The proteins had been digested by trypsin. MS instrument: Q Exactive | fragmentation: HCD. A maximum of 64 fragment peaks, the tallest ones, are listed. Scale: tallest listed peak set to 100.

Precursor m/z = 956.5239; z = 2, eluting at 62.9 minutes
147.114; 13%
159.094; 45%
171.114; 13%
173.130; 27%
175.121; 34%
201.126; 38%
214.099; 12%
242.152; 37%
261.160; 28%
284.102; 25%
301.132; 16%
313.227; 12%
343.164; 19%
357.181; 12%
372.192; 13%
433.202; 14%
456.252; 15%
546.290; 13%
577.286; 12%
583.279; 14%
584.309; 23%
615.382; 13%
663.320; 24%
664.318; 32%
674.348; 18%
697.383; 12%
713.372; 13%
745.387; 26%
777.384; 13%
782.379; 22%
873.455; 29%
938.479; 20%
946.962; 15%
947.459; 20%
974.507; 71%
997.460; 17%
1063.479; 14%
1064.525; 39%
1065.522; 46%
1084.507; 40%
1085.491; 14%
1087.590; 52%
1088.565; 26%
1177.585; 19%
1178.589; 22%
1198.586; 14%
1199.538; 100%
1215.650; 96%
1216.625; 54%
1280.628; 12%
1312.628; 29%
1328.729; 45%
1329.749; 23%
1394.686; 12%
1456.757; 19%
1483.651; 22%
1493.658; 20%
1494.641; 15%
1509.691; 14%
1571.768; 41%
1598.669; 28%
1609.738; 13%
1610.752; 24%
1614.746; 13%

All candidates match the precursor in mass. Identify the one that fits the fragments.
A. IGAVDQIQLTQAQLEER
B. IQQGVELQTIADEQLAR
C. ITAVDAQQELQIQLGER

A, IGAVDQIQLTQAQLEER. The number of matched b and y ions is 16 for A, 2 for B and 1 for C.

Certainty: high, 99%
Interpreted peaks:
171.114  b2
175.121  y1
242.152  b3
343.164  int. VDQ
357.181  int. DQI
433.202  y3
456.252  b5
546.290  y4
584.309  b6
674.348  y5
697.383  b7
745.387  y6
777.384  y13-H2O(2+)
873.455  y7
974.507  y8
1087.590  y9
1198.586  y10-NH3
1215.650  y10
1328.729  y11
1456.757  y12